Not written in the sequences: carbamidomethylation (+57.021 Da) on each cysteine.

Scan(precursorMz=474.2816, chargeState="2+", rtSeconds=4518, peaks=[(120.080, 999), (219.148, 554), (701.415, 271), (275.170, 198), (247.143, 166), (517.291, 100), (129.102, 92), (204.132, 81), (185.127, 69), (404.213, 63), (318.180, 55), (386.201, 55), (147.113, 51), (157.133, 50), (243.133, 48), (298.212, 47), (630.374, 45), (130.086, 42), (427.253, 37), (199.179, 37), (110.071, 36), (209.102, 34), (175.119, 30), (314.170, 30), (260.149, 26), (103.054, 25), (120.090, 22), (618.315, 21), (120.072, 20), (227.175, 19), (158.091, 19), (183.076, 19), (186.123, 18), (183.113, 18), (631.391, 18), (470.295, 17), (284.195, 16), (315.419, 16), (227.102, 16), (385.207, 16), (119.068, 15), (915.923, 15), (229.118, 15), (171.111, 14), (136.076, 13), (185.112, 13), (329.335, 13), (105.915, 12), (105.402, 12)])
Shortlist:
1) FVALLEAGK: 0.99
Elemental formula: C45H74N10O12 | Monoisotopic mass: 946.5488 Da | Precursor error: -0.1 ppm | Bond coverage: 7 of 8 | Observed mass: 946.549 Da | Residues the ladder does not order: F1-V2
Assignments:
immonium F: 120.080
y1-H2O: 129.102
y1-NH3: 130.086
y1: 147.113
internal AL-CO: 157.133
internal VA: 171.111
internal AL: 185.127
y2-H2O: 186.123
internal LL-CO: 199.179
y2: 204.132
a2: 219.148
internal LL: 227.175
internal LE: 243.133
b2: 247.143
y3: 275.170
internal VAL: 284.195
internal ALL: 298.212
internal LEA: 314.170
b3: 318.180
y4-H2O: 386.201
y4: 404.213
internal ALLE: 427.253
y5: 517.291
y6: 630.374
y7: 701.415

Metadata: Protease used: trypsin. The measurements used Q Exactive as the mass spectrometer and HCD for fragmentation.